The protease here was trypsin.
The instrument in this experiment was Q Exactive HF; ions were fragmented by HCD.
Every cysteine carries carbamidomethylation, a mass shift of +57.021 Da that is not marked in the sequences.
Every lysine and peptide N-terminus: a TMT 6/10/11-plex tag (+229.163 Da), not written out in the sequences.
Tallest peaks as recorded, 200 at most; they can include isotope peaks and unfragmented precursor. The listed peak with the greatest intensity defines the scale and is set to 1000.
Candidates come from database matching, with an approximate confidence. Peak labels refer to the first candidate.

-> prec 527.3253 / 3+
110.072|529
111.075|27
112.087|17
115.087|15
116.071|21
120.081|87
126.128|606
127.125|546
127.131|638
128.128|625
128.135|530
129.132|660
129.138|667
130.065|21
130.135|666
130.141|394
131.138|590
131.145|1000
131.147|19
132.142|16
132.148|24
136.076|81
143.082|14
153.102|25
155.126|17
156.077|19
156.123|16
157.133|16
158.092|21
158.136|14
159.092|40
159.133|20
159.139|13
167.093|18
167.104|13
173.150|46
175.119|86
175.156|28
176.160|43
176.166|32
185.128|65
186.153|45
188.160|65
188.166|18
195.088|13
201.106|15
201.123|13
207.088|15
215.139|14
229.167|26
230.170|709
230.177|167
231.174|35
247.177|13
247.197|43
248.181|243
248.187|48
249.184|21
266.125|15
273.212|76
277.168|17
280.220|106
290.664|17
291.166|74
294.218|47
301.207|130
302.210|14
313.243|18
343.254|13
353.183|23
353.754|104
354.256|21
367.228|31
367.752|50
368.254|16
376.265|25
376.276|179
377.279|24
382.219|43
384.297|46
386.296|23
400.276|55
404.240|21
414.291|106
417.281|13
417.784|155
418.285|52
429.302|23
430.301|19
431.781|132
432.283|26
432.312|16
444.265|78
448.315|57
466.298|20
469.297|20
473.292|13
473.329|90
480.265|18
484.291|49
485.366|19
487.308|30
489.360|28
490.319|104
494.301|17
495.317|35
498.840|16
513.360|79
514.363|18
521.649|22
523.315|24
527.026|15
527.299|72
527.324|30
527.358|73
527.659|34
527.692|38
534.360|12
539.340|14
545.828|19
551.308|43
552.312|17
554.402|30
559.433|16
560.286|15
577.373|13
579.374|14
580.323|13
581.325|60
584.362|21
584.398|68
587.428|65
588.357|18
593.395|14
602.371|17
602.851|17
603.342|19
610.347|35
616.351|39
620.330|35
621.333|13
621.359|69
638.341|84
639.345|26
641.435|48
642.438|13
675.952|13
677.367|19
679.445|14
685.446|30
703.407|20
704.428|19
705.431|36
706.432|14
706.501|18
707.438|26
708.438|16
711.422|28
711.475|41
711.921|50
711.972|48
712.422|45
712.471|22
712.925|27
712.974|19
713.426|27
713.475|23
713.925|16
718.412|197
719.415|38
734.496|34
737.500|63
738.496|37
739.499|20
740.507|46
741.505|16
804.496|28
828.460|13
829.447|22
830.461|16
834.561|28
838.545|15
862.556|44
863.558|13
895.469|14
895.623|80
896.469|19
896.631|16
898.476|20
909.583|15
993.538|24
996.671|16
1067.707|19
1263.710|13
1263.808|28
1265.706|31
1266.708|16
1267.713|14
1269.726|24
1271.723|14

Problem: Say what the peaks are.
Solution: 120.081 = imm F | 126.128 = reporter ion | 127.125 = reporter ion | 127.131 = reporter ion | 128.128 = reporter ion | 128.135 = reporter ion | 129.132 = reporter ion | 129.138 = reporter ion | 130.135 = reporter ion | 130.141 = reporter ion | 131.138 = reporter ion | 131.145 = reporter ion | 131.147 = reporter ion | 132.142 = reporter ion M+1 | 132.148 = reporter ion M+1 | 230.170 = whole tag | 231.174 = whole tag M+1 | 294.218 = b1(2+) | 367.752 = b2(2+) | 368.254 = b2(2+) M+1 | 376.276 = y1 | 377.279 = y1 M+1 | 431.781 = b3(2+) | 432.283 = b3(2+) M+1 | 473.292 = y2-NH3 | 490.319 = y2 | 521.649 = parent-NH3(3+) | 527.324 = parent(3+) | 527.659 = parent(3+) M+1 | 545.828 = b5(2+) | 559.433 = a1 | 587.428 = b1 | 602.851 = b6(2+) | 621.359 = y3 | 706.501 = a2 | 718.412 = y4 | 719.415 = y4 M+1 | 734.496 = b2 | 829.447 = y5-NH3 | 834.561 = a3 | 862.556 = b3 | 863.558 = b3 M+1 | 993.538 = y6

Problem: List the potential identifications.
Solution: KFQPMNK - 0.99

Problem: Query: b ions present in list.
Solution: b1, b2, b3, b5 and b6.

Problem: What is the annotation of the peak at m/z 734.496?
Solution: m/z 734.496 represents b2, namely the first 2 residues (KF), charge 1+.

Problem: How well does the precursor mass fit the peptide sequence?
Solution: We calculate m/z 527.3248, so the error is +1.0 ppm.